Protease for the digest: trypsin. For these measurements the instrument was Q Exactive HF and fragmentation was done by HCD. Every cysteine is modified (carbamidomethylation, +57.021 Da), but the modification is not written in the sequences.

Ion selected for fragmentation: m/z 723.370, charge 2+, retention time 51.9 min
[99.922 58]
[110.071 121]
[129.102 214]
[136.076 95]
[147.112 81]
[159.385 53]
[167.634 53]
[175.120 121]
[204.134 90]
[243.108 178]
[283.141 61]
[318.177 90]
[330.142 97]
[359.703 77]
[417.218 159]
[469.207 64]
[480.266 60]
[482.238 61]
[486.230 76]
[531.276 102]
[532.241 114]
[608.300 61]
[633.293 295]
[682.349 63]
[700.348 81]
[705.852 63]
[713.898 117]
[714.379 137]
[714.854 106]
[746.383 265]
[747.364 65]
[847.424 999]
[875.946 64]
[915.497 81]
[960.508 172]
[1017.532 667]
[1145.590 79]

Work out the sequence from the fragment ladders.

The precursor ion (m/z 723.370, charge 2+) has a neutral mass of 1444.725 Da.

y ladder (C-terminus first), start = water + proton (19.018):
y1 175.120: +156.102 = R
y3 417.218: +242.098 = a gap that may be N + Q (this step gives no order)
y4 532.241: +115.023 = D
y5 633.293: +101.052 = T
y6 746.383: +113.090 = L/I
y7 847.424: +101.041 = T
y8 960.508: +113.084 = L/I
y9 1017.532: +57.024 = G
y10 1145.590: +128.058 = Q
From the last y ion to the intact peptide (MH+): 300.14 = a stretch of undetermined residues

Combined: <300.14>QGLTLTD<242.098>R. These steps give only the mass of each gap. L = Leu or Ile.

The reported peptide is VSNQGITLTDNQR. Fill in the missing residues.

VSN weighs 300.143, for the gap of 300.14.
NQ weighs 242.102, for the gap of 242.098.
Peptide mass: 1444.727 Da (calculated).

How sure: 99%
Peak annotations:
847.42 → y7+
1017.53 → y9+
633.29 → y5+
746.38 → y6+
243.11 → internal-NQ
960.51 → y8+
417.22 → y3+
175.12 → y1+
532.24 → y4+
714.85 → p-NH3++
330.14 → internal-SNQ
1145.59 → y10+
486.23 → b5+
469.21 → b5-NH3+
682.35 → b7-H2O+
283.14 → b3-H2O+